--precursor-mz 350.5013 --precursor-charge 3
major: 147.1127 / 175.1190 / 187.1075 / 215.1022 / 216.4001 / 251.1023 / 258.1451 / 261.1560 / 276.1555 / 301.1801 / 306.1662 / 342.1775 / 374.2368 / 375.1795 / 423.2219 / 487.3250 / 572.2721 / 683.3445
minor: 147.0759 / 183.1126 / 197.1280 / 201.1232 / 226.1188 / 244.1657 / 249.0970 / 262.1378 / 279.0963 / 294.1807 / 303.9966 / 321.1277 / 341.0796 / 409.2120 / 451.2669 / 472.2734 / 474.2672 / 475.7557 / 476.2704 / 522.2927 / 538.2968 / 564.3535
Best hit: SSDTHLFDK
Confidence: probable
Elemental formula: C45H68N12O17
Precursor mass error: -0.4 ppm
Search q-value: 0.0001
Observed mass: 1048.482 Da
Order not fixed by the main ion series: S1-H5
Assignments: [(147.08, "a2"), (147.11, "y1"), (262.14, "y2"), (409.21, "y3"), (522.29, "y4")]

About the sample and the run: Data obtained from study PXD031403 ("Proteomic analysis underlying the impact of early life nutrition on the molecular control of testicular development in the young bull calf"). The sample analysed here came from Bos taurus. Sample details: material: testes parenchyma. Digestion enzyme: trypsin. Spectra were acquired by HCD fragmentation; the instrument was Q Exactive.